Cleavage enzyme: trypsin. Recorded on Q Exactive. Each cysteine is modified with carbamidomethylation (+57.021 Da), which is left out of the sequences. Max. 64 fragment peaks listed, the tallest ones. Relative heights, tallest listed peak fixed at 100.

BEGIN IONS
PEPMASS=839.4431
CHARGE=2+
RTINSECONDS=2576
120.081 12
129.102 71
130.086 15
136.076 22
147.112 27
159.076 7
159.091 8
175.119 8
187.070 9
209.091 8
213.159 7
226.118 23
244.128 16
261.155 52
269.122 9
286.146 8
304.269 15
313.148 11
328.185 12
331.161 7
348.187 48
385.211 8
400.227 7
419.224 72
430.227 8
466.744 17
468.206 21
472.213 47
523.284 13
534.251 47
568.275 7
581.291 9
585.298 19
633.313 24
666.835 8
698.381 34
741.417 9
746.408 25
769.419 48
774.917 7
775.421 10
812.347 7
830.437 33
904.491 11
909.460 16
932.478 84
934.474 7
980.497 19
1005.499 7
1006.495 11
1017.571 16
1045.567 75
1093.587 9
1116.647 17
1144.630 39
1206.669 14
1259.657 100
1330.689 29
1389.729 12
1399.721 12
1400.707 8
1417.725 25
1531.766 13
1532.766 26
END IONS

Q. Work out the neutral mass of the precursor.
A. Evaluating 2 × (m/z − 1.00728) gives 1676.872 Da.

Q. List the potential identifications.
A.
1) ERADLIAYLVDASNK, confident

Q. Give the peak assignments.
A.
129.102,y1-H2O
130.086,y1-NH3
136.076,immonium Y
147.112,y1
159.076,internal AS
187.070,internal AD
213.159,internal LV
244.128,y2-NH3
261.155,y2
269.122,b2-NH3
286.146,b2
328.185,internal LVD
331.161,y3-NH3
348.187,y3
385.211,b7 2+
419.224,y4
466.744,b8 2+
472.213,b4
523.284,b9 2+
534.251,y5
568.275,b5-NH3
585.298,b5
633.313,y6
698.381,b6
741.417,a7
746.408,y7
769.419,b7
774.917,y14 2+
775.421,y14 2+ isotope
830.437,parent-H2O 2+
904.491,a8
909.460,y8
932.478,b8
980.497,y9
1017.571,a9
1045.567,b9
1093.587,y10
1144.630,b10
1206.669,y11
1259.657,b11
1330.689,b12
1389.729,a13
1399.721,b13-H2O
1400.707,b13-NH3
1417.725,b13
1531.766,b14

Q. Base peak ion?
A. Ion b11 is the peak at m/z 1259.657: the first 11 residues (ERADLIAYLVD), charge 1+.

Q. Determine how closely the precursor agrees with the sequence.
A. Compared with the calculated m/z (839.4440), the error amounts to -1.0 ppm.